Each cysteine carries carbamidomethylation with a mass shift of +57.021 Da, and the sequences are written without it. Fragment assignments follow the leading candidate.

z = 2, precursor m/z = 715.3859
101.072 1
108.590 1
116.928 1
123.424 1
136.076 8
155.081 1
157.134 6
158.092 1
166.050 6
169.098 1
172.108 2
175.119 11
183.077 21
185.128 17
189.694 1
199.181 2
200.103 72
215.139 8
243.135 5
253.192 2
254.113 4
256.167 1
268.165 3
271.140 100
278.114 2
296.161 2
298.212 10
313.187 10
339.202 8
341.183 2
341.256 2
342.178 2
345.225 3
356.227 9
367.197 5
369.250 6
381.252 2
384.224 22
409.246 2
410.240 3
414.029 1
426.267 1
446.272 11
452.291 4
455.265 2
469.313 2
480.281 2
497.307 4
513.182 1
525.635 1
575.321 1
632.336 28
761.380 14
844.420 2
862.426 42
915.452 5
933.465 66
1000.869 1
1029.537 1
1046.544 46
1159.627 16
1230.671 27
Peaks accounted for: {"175.119": "y1", "345.225": "y3", "446.272": "y4", "632.336": "y6", "761.380": "y7", "862.426": "y8", "933.465": "y9", "1046.544": "y10", "1159.627": "y11", "1230.671": "y12", "200.103": "b2", "271.140": "b3", "384.224": "b4", "497.307": "b5", "158.092": "y1-NH3", "844.420": "y8-H2O", "915.452": "y9-H2O", "183.077": "b2-NH3", "254.113": "b3-NH3", "367.197": "b4-NH3", "480.281": "b5-NH3", "172.108": "a2", "356.227": "a4", "469.313": "a5", "157.134": "int(AL-CO)", "185.128": "int(AL)", "298.212": "int(ALL)", "313.187": "int(QAL)", "369.250": "int(ALLA)", "101.072": "Q immonium"}
Candidate sequences:
1. AQALLATEGETGIR, 99%
Modified residues: none | Elemental formula: C60H104N18O22 | Mass error: -0.0 ppm | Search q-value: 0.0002 | Measured neutral mass: 1428.757 Da | Residues whose order the peaks leave open: A1-Q2, G9-E10, G12-I13

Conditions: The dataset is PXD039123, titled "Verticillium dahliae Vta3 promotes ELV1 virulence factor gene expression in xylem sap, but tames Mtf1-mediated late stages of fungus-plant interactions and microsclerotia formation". Sample species: Verticillium dahliae JR2. Proteins were proteolysed with trypsin. Measured on Q Exactive HF. Fragments with a clear isotope pattern were recalculated as singly charged ions.